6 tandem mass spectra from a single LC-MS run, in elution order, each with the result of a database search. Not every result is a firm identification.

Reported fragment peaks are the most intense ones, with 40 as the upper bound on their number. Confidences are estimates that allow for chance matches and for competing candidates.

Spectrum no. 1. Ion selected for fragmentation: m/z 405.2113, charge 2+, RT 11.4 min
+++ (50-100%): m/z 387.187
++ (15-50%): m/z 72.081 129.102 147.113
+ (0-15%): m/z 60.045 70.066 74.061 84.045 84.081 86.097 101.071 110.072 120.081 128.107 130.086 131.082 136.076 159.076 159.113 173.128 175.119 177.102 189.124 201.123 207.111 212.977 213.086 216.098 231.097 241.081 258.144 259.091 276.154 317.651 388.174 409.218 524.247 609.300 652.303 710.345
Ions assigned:
60.045	immonium S
72.081	immonium V
74.061	immonium T
84.081	immonium K-NH3
120.081	immonium F
129.102	y1-H2O
130.086	y1-NH3
147.113	y1
173.128	a2
201.123	b2
216.098	internal TGG
258.144	b3
609.300	y6
710.345	y7
ID: VTGGFNSK (confidence 60%)

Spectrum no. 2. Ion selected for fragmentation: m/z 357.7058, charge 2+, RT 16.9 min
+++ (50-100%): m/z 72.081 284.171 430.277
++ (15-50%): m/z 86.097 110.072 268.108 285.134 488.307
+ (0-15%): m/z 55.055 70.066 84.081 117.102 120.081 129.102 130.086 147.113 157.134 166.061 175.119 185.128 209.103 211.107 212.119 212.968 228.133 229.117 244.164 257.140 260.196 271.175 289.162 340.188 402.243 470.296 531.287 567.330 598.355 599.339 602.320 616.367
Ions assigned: -
ID: none found

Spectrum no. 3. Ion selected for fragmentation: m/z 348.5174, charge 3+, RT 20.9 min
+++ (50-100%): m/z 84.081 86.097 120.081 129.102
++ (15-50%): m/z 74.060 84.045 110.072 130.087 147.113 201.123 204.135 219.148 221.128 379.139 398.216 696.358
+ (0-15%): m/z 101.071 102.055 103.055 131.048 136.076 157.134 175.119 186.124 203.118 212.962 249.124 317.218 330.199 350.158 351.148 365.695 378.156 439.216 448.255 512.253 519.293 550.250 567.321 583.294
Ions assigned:
74.060	y1^2
84.045	immonium E-H2O
84.081	immonium K-NH3
102.055	immonium E
120.081	immonium F
129.102	y1-H2O
130.087	y1-NH3
136.076	immonium Y
147.113	y1
221.128	a2
249.124	b2
398.216	y6^2
439.216	y3
550.250	internal EKYE
567.321	y4
696.358	y5
ID: TFVEKYEK (confidence 85%)
Chemical formula: C49H74N10O15; Error: -3.0 ppm; Backbone bonds with an ion: 5 of 7; From protein: Hsp90 co-chaperone Cdc37 (CDC37, Q5EAC6)

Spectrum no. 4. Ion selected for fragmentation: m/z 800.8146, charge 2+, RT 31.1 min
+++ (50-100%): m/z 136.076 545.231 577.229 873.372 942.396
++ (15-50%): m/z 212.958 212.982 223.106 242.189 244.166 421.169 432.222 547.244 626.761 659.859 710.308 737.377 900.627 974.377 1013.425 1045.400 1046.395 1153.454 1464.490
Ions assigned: -
ID: none found

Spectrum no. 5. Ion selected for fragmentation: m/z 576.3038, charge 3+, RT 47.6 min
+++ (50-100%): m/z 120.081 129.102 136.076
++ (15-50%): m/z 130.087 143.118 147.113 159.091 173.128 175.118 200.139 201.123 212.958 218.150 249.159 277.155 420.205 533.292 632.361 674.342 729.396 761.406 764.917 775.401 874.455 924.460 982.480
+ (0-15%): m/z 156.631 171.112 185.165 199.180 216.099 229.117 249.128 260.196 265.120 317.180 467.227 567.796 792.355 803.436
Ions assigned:
120.081	immonium F
129.102	y1-H2O
130.087	y1-NH3
136.076	immonium Y
147.113	y1
200.139	y2-H2O
201.123	y2-NH3
216.099	internal SQ
218.150	y2
229.117	internal EV
420.205	y4
533.292	y5
632.361	y6
761.406	y7
803.436	b7
924.460	y8
ID: FKQISQAYEVLSDAK (confidence 95%)
Chemical formula: C78H123N19O25; Error: -2.4 ppm; Backbone bonds with an ion: 7 of 14

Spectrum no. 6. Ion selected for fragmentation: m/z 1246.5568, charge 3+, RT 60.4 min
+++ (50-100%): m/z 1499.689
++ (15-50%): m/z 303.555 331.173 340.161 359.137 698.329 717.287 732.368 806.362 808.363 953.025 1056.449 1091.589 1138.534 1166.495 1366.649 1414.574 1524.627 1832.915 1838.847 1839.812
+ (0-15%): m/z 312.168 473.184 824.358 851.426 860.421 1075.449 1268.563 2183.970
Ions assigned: -
ID: unassigned

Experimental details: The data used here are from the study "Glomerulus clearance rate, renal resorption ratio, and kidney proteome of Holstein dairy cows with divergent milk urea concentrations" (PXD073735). The specimen is from Bos taurus. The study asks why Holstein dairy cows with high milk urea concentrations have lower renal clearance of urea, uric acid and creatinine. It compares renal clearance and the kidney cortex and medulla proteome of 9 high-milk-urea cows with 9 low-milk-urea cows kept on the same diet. Recorded for this sample: strain: German Holstein; material: kidney cortex and medulla; medium: total mixed ration, 15% crude protein. The enzyme used for digestion was trypsin. MS/MS acquired on Q Exactive HF.